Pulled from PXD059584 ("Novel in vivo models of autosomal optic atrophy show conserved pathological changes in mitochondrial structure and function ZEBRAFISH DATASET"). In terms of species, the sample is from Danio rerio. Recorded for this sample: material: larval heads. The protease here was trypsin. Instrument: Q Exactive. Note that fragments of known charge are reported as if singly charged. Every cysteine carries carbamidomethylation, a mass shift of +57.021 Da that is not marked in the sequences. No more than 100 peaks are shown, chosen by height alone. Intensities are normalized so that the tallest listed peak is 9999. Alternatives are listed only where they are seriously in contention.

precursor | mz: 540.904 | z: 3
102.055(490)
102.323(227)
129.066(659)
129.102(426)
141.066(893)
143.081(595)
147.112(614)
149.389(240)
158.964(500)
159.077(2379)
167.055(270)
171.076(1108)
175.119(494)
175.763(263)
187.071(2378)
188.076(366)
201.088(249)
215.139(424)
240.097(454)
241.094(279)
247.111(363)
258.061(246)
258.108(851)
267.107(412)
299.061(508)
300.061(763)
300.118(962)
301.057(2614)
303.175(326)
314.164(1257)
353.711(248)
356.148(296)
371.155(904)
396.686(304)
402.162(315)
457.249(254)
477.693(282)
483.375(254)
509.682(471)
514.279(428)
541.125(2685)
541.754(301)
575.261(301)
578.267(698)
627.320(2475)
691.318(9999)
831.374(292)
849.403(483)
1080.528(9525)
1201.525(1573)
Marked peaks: 175.119 y_1 | 303.175 y_3 | 578.267 y_6 | 691.318 y_7 | 396.686 y_8^2+ | 187.071 b_2 | 258.108 b_3 | 402.162 b_5 | 457.249 y_5-CH4SO | 627.320 y_7-CH4SO | 831.374 y_9-H2O | 1201.525 y_13-H2O | 240.097 b_3-H2O | 159.077 a_2 | 129.066 internal-AG | 143.081 internal-P(ox)G-CO | 171.076 internal-P(ox)G | 201.088 internal-EA | 300.118 internal-P(ox)GE | 371.155 internal-P(ox)GEA | 102.055 imm(E) | 188.076 b_2 isotope
Proposed peptide: GEAGSP(ox)GEAGTP(ox)GAM(ox)GAR (leaning, 70%)
Neutral mass: 1619.690 Da